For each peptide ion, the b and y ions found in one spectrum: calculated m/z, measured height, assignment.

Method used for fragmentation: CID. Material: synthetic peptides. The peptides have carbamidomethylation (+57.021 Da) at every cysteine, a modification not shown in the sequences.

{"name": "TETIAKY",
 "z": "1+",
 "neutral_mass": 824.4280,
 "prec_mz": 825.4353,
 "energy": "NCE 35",
 "mass_to_charge": [231.098, 310.176, 332.145, 381.213, 445.229, 494.297, 516.266, 595.345, 644.361],
 "abundance": [41, 510, 408, 652, 347, 204, 999, 897, 550],
 "annotation": ["b2", "y2", "b3", "y3", "b4", "y4", "b5", "y5", "b6"]}

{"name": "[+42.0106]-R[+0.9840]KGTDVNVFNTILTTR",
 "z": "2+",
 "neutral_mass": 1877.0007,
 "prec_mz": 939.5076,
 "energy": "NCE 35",
 "mass_to_charge": [377.214, 483.274, 490.298, 601.294, 603.382, 639.364, 696.878, 700.362, 704.430, 751.404, 775.912, 818.473, 839.960, 913.474, 965.541, 1064.610, 1174.585, 1178.653, 1275.633, 1277.721, 1392.748, 1493.796, 1501.801, 1550.817, 1678.912],
 "abundance": [40, 20, 90, 70, 30, 10, 10, 10, 40, 20, 10, 50, 999, 20, 160, 70, 10, 150, 10, 180, 50, 20, 10, 120, 30],
 "annotation": ["y3", "y8(2+)", "y4", "b5", "y5", "y11(2+)", "y12(2+)", "b6", "y6", "b13(2+)", "y14(2+)", "y7", "y15(2+)", "b8", "y8", "y9", "b10", "y10", "b11", "y11", "y12", "y13", "b13", "y14", "y15"]}

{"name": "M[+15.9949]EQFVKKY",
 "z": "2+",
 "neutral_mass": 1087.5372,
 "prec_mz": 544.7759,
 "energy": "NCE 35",
 "mass_to_charge": [182.081, 277.085, 310.176, 390.191, 405.144, 406.737, 438.271, 454.239, 471.258, 537.340, 552.212, 651.281, 684.408, 779.376, 812.466, 907.471, 941.509],
 "abundance": [184, 342, 894, 39, 500, 184, 736, 999, 79, 276, 302, 880, 447, 171, 421, 210, 53],
 "annotation": ["y1", "b2", "y2", "b6(2+)", "b3", "y6(2+)", "y3", "b7(2+)", "y7(2+)", "y4", "b4", "b5", "y5", "b6", "y6", "b7", "y7"]}

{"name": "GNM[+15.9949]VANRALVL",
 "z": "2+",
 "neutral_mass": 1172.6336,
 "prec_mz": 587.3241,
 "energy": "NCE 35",
 "mass_to_charge": [231.170, 319.107, 472.243, 521.777, 558.813, 685.436, 756.473, 759.357, 830.394, 855.541, 943.478, 1042.546],
 "abundance": [80, 10, 160, 999, 10, 20, 30, 20, 30, 20, 220, 10],
 "annotation": ["y2", "b3", "b9(2+)", "b10(2+)", "y10(2+)", "y6", "y7", "b7", "b8", "y8", "b9", "b10"]}

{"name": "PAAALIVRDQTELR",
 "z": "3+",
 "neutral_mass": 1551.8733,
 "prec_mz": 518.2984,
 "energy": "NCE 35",
 "mass_to_charge": [169.097, 240.134, 288.203, 311.171, 396.758, 417.246, 424.255, 454.272, 459.244, 508.778, 537.340, 565.320, 621.862, 633.346, 646.352, 657.380, 692.899, 728.418],
 "abundance": [70, 70, 110, 60, 30, 10, 60, 20, 20, 140, 20, 210, 260, 50, 20, 260, 999, 420],
 "annotation": ["b2", "b3", "y2", "b4", "b8(2+)", "y3", "b5", "b9(2+)", "y7(2+)", "y8(2+)", "b6", "y9(2+)", "y10(2+)", "b12(2+)", "y5", "y11(2+)", "y12(2+)", "y13(2+)"]}

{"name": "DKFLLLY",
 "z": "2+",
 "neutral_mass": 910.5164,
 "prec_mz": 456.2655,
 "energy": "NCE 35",
 "mass_to_charge": [182.081, 244.129, 295.165, 365.729, 391.198, 408.249, 504.282, 521.333, 617.366, 668.402, 730.450],
 "abundance": [539, 90, 290, 90, 30, 310, 290, 20, 270, 240, 999],
 "annotation": ["y1", "b2", "y2", "b6(2+)", "b3", "y3", "b4", "y4", "b5", "y5", "b6"]}

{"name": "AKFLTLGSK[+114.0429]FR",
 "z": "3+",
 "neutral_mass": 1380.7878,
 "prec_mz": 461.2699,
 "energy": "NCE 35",
 "mass_to_charge": [175.119, 200.139, 281.173, 282.666, 322.187, 326.182, 337.715, 347.208, 354.693, 366.226, 409.742, 411.235, 460.292, 518.301, 530.811, 561.340, 564.325, 591.835, 604.345, 651.357, 655.883, 674.424, 708.379, 731.445, 818.477, 821.463, 922.510],
 "abundance": [90, 290, 30, 120, 779, 360, 100, 70, 799, 60, 30, 400, 10, 150, 220, 320, 300, 999, 130, 410, 50, 310, 969, 110, 40, 90, 60],
 "annotation": ["y1", "b2", "b5(2+)", "y3(2+)", "y2", "y4(2+)", "b6(2+)", "b3", "y5(2+)", "b7(2+)", "b8(2+)", "y6(2+)", "b4", "y8(2+)", "b9(2+)", "b5", "y3", "y9(2+)", "b10(2+)", "y4", "y10(2+)", "b6", "y5", "b7", "b8", "y6", "y7"]}

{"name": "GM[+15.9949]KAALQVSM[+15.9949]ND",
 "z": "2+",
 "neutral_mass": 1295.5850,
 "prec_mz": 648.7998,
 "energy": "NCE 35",
 "mass_to_charge": [205.064, 248.088, 333.159, 395.123, 404.196, 475.233, 482.155, 525.260, 546.771, 581.224, 582.281, 588.317, 620.289, 709.282, 716.376, 815.444, 822.366, 893.403, 902.476, 964.440, 1049.512, 1092.535],
 "abundance": [20, 120, 40, 110, 100, 270, 809, 80, 20, 410, 420, 739, 30, 519, 480, 999, 330, 120, 120, 80, 110, 60],
 "annotation": ["b2", "y2", "b3", "y3", "b4", "b5", "y4", "b10(2+)", "y10(2+)", "y5", "b11(2+)", "b6", "y11(2+)", "y6", "b7", "b8", "y7", "y8", "b9", "y9", "b10", "y10"]}

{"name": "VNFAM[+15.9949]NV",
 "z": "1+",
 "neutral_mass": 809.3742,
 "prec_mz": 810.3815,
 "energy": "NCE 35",
 "mass_to_charge": [361.187, 379.165, 432.224, 450.202, 579.260, 597.270, 693.302, 711.313],
 "abundance": [129, 419, 129, 290, 935, 741, 999, 226],
 "annotation": ["b3", "y3", "b4", "y4", "b5", "y5", "b6", "y6"]}

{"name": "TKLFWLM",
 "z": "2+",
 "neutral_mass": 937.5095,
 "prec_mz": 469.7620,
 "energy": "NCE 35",
 "mass_to_charge": [150.058, 230.150, 263.142, 338.694, 343.234, 395.237, 449.222, 490.302, 596.290, 676.382, 709.374, 789.466, 837.469],
 "abundance": [290, 450, 260, 80, 90, 619, 859, 789, 80, 420, 639, 999, 50],
 "annotation": ["y1", "b2", "y2", "b5(2+)", "b3", "b6(2+)", "y3", "b4", "y4", "b5", "y5", "b6", "y6"]}

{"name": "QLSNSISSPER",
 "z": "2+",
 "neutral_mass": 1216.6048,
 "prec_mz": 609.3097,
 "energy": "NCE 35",
 "mass_to_charge": [242.150, 401.214, 488.246, 545.280, 575.278, 643.341, 688.362, 775.394, 889.437, 976.469],
 "abundance": [91, 454, 409, 45, 999, 91, 227, 182, 91, 318],
 "annotation": ["b2", "y3", "y4", "y10(2+)", "y5", "b6", "y6", "y7", "y8", "y9"]}